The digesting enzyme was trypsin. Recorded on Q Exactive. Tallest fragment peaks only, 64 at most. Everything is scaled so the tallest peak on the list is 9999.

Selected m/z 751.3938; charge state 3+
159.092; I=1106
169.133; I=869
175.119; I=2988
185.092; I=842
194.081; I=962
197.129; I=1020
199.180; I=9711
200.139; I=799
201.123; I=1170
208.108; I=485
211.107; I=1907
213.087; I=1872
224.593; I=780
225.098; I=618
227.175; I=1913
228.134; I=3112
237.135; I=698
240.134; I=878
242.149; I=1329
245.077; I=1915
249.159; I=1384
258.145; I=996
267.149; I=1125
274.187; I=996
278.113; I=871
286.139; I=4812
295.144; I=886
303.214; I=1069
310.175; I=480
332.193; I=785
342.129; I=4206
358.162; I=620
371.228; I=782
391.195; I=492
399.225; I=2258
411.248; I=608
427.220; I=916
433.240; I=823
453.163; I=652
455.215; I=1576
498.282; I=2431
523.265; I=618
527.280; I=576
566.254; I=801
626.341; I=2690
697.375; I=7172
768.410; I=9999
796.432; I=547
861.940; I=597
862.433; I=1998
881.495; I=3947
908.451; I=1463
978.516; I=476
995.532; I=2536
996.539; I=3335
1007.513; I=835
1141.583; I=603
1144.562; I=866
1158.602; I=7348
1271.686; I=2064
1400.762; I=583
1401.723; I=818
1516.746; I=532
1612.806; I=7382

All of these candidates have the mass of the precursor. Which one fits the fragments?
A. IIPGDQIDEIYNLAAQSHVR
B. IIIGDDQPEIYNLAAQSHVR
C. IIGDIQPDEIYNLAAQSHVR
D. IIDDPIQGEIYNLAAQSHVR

It is C, IIGDIQPDEIYNLAAQSHVR. The b and y ions that match come to 12 for A, 12 for B, 14 for C and 12 for D.

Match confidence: 0.99
Ions assigned:
- 175.119: y1
- 185.092: int PD-CO
- 199.180: a2
- 200.139: int NL-CO
- 213.087: int PD
- 225.098: int SH
- 227.175: b2
- 228.134: int NL
- 237.135: int HV
- 242.149: int IQ
- 245.077: int DE
- 274.187: y2
- 278.113: int YN
- 286.139: int IGD
- 342.129: int PDE
- 358.162: int DEI
- 371.228: a4
- 391.195: int IYN
- 399.225: b4
- 411.248: y3
- 455.215: int PDEI
- 498.282: y4
- 626.341: y5
- 697.375: y6
- 768.410: y7
- 861.940: y15-H2O++
- 862.433: y15-NH3++
- 881.495: y8
- 978.516: y9-NH3
- 995.532: y9
- 1141.583: y10-NH3
- 1158.602: y10
- 1271.686: y11
- 1612.806: y14